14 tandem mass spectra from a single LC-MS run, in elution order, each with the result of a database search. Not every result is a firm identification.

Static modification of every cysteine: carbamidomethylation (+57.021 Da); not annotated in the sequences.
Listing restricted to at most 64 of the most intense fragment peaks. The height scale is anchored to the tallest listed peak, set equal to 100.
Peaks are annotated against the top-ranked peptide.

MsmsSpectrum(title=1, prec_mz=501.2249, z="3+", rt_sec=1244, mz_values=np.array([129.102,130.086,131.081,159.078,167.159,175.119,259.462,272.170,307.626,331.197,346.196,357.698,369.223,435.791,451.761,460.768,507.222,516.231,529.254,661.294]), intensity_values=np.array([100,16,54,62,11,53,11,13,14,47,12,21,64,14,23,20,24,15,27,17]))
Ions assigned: y1 +R at 175.119, y2 +P at 272.170, y3 +P at 369.223, y4 +C at 529.254
Possible sequences: {"KLHS(+79.97)PSDQCPPR": "moderate, 75%", "KLHSPS(+79.97)DQCPPR": "very weak, 15%"}
Localization is not certain.
From protein: Zinc finger protein 408 (ZNF408, Q9H9D4); Protein positions: 308-319

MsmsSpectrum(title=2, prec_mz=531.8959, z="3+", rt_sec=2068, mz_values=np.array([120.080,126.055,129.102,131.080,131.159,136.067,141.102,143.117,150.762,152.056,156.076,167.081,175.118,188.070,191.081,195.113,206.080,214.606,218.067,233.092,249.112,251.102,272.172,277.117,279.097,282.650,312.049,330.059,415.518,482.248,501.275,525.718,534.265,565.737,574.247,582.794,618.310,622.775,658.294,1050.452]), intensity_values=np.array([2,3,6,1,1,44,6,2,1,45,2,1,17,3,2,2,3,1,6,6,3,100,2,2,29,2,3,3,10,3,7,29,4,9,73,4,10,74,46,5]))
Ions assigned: y1 +R at 175.118, y7^2 at 525.718, y8^2 +P at 574.247, y9^2 +P at 622.775, y9^3 at 415.518, y10^2 +A at 658.294, b2 +DY at 279.097, y8-NH3^2 at 565.737, a2 at 251.102, internal PP at 195.113
Possible sequences: {"DYAPPPRDY(+79.97)TYR": "moderate, 70%", "DYAPPPRDYTY(+79.97)R": "very weak, 15%"}
Localization is not certain.

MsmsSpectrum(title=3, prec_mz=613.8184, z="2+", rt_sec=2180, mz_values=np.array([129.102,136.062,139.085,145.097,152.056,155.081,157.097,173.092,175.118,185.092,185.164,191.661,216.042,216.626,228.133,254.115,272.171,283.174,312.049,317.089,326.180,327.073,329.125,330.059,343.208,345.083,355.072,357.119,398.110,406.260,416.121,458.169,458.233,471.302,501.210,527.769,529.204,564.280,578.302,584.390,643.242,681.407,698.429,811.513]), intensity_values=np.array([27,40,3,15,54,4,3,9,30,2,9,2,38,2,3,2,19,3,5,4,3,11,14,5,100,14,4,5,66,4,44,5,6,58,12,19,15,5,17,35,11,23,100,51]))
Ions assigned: y1 +R at 175.118, y3 +PA at 343.208, y4 +K at 471.302, y5 +L at 584.390, y6 +N at 698.429, y7 +I at 811.513, y7^2 at 406.260, y8^2 +Y(+79.97) at 527.769, y9^2 +T at 578.302, b2 +AT at 173.092, b3 +Y(+79.97) at 416.121, b4 +I at 529.204, b5 +N at 643.242, y3-NH3 at 326.180, y6-NH3 at 681.407, b2-H2O at 155.081, b3-H2O at 398.110, a2 at 145.097, a4 at 501.210, internal IN at 228.133, internal TY(+79.97)-CO at 317.089, internal TY(+79.97)-H2O at 327.073, internal Y(+79.97)I-CO at 329.125, internal TY(+79.97) at 345.083, internal Y(+79.97)I at 357.119, internal TY(+79.97)I at 458.169, imm. Y(ph) at 216.042
Possible sequences: {"ATY(+79.97)INLKPAR": "very strong, 99%"}
From protein: CUE domain-containing protein 2 (CUEDC2, Q9H467); Protein positions: 273-282

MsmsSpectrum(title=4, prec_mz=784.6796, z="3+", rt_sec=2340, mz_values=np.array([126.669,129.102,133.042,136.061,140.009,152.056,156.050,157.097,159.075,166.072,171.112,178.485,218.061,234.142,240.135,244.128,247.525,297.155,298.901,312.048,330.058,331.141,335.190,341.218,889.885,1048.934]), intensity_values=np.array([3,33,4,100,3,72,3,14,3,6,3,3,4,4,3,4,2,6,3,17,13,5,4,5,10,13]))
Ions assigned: y2 +SK at 234.142, y3 +T at 335.190, y15^2 at 889.885, y18^2 +GTC at 1048.934, b2 +VG at 157.097, a2 at 129.102, internal CGI at 331.141, imm. C(cam) at 133.042
Possible sequences: {"VGVGTCGIADKPM(+15.99)TQY(+79.97)QDTSK": "weak, 60%", "VGVGTCGIADKPM(+15.99)T(+79.97)QYQDTSK": "very weak, 25%", "none of these": "very weak, 15%"}
Localization is not certain.
From protein: Survival of motor neuron-related-splicing factor 30 (SMNDC1, O75940); Protein positions: 209-229

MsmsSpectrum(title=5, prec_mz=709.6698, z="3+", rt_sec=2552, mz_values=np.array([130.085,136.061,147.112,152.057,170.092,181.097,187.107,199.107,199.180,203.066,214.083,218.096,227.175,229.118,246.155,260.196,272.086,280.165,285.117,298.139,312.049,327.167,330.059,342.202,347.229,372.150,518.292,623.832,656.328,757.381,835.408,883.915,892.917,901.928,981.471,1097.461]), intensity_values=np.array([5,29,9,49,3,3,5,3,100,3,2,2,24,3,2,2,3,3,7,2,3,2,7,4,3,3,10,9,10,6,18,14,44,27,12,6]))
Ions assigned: y1 +K at 147.112, y2 +L at 260.196, y3 +S at 347.229, y5 +GN at 518.292, y10 at 1097.461, b2 +LI at 227.175, b3 +D at 342.202, y1-NH3 at 130.085, y16-H3PO4^2 at 757.381, y19-H3PO4^2 at 901.928, a2 at 199.180, internal SV at 187.107, internal DS at 203.066, internal ID at 229.118
Possible sequences: {"LIDSSGSASVLTHS(+79.97)SSGNSLK": "very weak, 30%", "LIDSSGSASVLTHSS(+79.97)SGNSLK": "very weak, 25%", "LIDSSGSASVLTHSSS(+79.97)GNSLK": "very weak, 20%", "LIDSSGSASVLT(+79.97)HSSSGNSLK": "very weak, 10%", "none of these": "very weak, 15%"}
Localization is not certain.
From protein: Oxysterol-binding protein-related protein 9 (OSBPL9, Q96SU4); Protein positions: 311-331

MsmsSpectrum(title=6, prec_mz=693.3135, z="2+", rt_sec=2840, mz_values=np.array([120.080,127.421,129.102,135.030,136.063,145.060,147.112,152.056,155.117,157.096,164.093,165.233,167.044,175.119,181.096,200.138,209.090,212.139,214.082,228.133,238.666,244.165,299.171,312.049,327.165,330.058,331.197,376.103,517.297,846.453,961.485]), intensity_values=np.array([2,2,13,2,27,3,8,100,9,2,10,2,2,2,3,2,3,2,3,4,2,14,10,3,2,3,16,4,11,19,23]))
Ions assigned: y1 +K at 147.112, y2 +P at 244.165, y3 +S at 331.197, y5 +SV at 517.297, y8 +SEL at 846.453, y9 +D at 961.485, b2 +SG at 145.060, y1-H2O at 129.102, b3-H3PO4 at 214.082, b4-H3PO4 at 327.165
Possible sequences: {"SGS(+79.97)LDSELSVSPK": "strong, 90%", "S(+79.97)GSLDSELSVSPK": "very weak, 5%"}
Localization is not certain.
From protein: A-kinase anchor protein 13 (AKAP13, Q12802); Protein positions: 2718-2730

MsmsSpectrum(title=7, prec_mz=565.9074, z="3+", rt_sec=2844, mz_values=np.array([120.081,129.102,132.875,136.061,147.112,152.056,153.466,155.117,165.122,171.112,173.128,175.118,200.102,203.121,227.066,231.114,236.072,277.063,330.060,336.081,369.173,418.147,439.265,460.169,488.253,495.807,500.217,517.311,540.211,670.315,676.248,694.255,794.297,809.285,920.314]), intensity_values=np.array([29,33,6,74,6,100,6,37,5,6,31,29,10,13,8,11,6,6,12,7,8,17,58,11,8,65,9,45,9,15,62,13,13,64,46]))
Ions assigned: y1 +R at 175.118, y2 +Y(+79.97) at 418.147, y4 +EF at 694.255, y5 +D at 809.285, y8^2 +AAQ at 540.211, b2 +VM at 231.114, y4-H2O at 676.248, y6-NH3 at 920.314, y6-H2O^2 at 460.169, b5-H2O at 500.217, b7-H2O at 670.315, a2 at 203.121, imm. F at 120.081
Possible sequences: {"VMEGTVAAQDEFY(+79.97)R": "strong, 90%"}
From protein: Tyrosine-protein kinase CSK (CSK, P41240); Protein positions: 172-185

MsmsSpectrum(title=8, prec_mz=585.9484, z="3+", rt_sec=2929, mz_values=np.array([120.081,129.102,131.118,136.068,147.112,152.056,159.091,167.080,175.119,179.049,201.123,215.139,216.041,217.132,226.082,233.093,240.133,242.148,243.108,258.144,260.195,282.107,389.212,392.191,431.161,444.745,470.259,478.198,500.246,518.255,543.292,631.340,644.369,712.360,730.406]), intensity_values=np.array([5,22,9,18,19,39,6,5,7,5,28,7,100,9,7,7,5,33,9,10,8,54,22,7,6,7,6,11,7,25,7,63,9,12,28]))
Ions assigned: y1 +K at 147.112, y3 +NQ at 389.212, y4 +E at 518.255, y5 +L at 631.340, y6 +V at 730.406, b2 +LQ at 242.148, b4 +LD at 470.259, b6 +NQ at 712.360, y1-H2O at 129.102, y2-NH3 at 258.144, y4-H2O at 500.246, imm. Y(ph) at 216.041
Possible sequences: {"LQLDNQY(+79.97)AVLENQK": "very strong, 99%"}
From protein: Protein CDV3 homolog (CDV3, Q9UKY7); Protein positions: 238-251

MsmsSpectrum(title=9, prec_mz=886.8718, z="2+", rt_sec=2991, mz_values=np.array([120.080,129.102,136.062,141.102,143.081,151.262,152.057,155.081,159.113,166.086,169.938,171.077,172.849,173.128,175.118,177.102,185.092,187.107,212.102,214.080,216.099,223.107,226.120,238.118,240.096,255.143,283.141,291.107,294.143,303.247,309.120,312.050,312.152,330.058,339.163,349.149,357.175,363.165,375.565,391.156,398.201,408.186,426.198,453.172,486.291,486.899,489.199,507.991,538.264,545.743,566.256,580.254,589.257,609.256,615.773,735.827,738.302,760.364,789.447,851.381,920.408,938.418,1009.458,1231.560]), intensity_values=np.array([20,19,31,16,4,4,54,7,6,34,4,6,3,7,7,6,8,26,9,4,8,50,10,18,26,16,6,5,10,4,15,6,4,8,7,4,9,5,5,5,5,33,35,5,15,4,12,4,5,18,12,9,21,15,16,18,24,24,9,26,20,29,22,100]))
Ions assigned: y1 +F at 166.086, y2 +G at 223.107, y3 +A at 294.143, y7 at 760.364, y12 at 1231.560, b2 +VS at 187.107, y4-H2O at 363.165, b4-H2O at 357.175, a2 at 159.113, internal SAG at 216.099, internal GEHE at 453.172, imm. F at 120.080
Possible sequences: {"VSSTS(+79.97)PSTGEHELSAGF": "weak, 55%", "VSS(+79.97)TSPSTGEHELSAGF": "very weak, 25%", "VSST(+79.97)SPSTGEHELSAGF": "very weak, 10%"}
Localization is not certain.
From protein: C-C chemokine receptor type 1 (CCR1, P32246); Protein positions: 339-355

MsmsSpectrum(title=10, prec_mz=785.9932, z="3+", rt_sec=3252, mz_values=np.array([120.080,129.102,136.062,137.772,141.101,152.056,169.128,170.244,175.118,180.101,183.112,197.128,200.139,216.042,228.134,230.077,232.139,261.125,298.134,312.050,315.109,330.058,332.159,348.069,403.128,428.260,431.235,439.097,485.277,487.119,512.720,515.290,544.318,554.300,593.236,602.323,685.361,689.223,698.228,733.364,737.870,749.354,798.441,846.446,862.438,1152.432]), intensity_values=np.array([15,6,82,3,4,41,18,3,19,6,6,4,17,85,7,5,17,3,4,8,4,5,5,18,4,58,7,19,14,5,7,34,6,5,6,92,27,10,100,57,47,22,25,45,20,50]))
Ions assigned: y1 +R at 175.118, y2 +G at 232.139, y4 +PV at 428.260, y5 +S at 515.290, y6 +S at 602.323, y7 +M(+15.99) at 749.354, y8 +L at 862.438, b3 +APY at 332.159, b5 +TC at 593.236, y7-CH4SO at 685.361, y8-CH4SO at 798.441, a2 at 141.101, internal GGD at 230.077, internal DQY(+79.97) at 487.119, imm. Y(ph) at 216.042
Possible sequences: {"APYTCGGDSDQY(+79.97)VLM(+15.99)SSPVGR": "very strong, 98%"}
From protein: Insulin receptor substrate 2 (IRS2, Q9Y4H2); Protein positions: 812-832

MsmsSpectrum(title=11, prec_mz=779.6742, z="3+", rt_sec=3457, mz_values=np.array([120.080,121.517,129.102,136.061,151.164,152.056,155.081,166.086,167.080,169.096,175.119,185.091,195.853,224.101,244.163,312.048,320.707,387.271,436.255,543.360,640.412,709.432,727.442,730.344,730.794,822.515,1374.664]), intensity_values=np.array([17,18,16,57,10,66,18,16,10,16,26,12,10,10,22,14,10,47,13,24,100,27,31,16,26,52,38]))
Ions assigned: y1 +R at 175.119, y3 +LV at 387.271, y5 +GV at 543.360, y6 +P at 640.412, y6^2 at 320.707, b2 +SP at 185.091, y7-H3PO4 at 709.432, y8-H3PO4 at 822.515, y13-H2O at 1374.664, b2-H2O at 167.080, internal GP at 155.081
Possible sequences: {"SPSDEGPGSMGDDGQLS(+79.97)PGVLVR": "strong, 85%", "none of these": "very weak, 15%"}
From protein: Mitogen-activated protein kinase kinase kinase kinase 1 (MAP4K1, Q92918); Protein positions: 405-427

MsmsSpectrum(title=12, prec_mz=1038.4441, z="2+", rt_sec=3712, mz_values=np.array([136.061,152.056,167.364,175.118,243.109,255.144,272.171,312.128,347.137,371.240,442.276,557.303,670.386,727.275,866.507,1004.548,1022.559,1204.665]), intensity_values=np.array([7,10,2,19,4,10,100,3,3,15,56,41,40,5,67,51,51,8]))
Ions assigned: y1 +R at 175.118, y2 +P at 272.171, y3 +V at 371.240, y4 +A at 442.276, y5 +D at 557.303, y6 +L at 670.386, y8 +PV at 866.507, b4 at 347.137, y2-NH3 at 255.144, y10-H3PO4 at 1022.559, internal NQ at 243.109
Possible sequences: {"AGMSSNQS(+79.97)ISS(+79.97)PVLDAVPR": "weak, 45%", "AGMSS(+79.97)NQSISS(+79.97)PVLDAVPR": "very weak, 30%", "AGMS(+79.97)SNQSISS(+79.97)PVLDAVPR": "very weak, 10%"}
Localization is not certain.
From protein: Serine/arginine repetitive matrix protein 2 (SRRM2, Q9UQ35); Protein positions: 1394-1412

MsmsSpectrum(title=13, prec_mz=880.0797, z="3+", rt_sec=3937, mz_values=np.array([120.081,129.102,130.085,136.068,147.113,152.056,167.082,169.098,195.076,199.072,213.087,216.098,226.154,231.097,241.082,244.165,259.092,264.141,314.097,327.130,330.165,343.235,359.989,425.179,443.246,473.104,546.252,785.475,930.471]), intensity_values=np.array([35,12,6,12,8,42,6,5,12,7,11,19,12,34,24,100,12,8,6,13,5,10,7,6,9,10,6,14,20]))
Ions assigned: y1 +K at 147.113, y2 +P at 244.165, y3 +V at 343.235, y7 at 785.475, b2 +EE at 259.092, y1-H2O at 129.102, y1-NH3 at 130.085, y2-H2O at 226.154, b2-H2O at 241.082, a2 at 231.097, internal SQ at 216.098, internal DTL at 330.165, imm. F at 120.081
Possible sequences: {"EESQDTLTHSS(+79.97)PSFNLDTLLVPK": "very weak, 30%", "EESQDTLTHSSPS(+79.97)FNLDTLLVPK": "very weak, 10%", "EESQDTLTHS(+79.97)SPSFNLDTLLVPK": "very weak, 5%", "none of these": "weak, 55%"}
Localization is not certain.

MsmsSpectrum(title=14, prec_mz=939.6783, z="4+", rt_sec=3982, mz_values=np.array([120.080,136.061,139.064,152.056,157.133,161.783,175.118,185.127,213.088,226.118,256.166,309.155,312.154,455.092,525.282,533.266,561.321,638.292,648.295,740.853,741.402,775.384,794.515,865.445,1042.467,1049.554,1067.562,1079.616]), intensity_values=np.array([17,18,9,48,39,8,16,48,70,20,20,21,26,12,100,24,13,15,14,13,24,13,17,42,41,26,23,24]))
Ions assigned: y1 +R at 175.118, y4 +TQE at 533.266, y5 +D at 648.295, b2 +LA at 185.127, b3 +A at 256.166, b7 at 741.402, b10 +PQT at 1067.562, b10-H2O at 1049.554, b10-H2O^2 at 525.282, a2 at 157.133, internal PD at 213.088, internal PQ at 226.118, internal VPD at 312.154, imm. F at 120.080
Possible sequences: {"LAALKDEPQTVPDVPSFGES(+79.97)PPLS(+79.97)PIDM(+15.99)DTQER": "weak, 40%", "LAALKDEPQTVPDVPS(+79.97)FGESPPLS(+79.97)PIDM(+15.99)DTQER": "very weak, 10%", "LAALKDEPQTVPDVPS(+79.97)FGES(+79.97)PPLSPIDM(+15.99)DTQER": "very weak, 5%", "none of these": "weak, 45%"}
Localization is not certain.

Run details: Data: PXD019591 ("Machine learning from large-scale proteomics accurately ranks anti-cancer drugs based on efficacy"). The specimen is from Homo sapiens. Recorded for this sample: material: cancer cell line. The protein sample was treated with trypsin for digestion. Instrument for these spectra: Q Exactive Plus.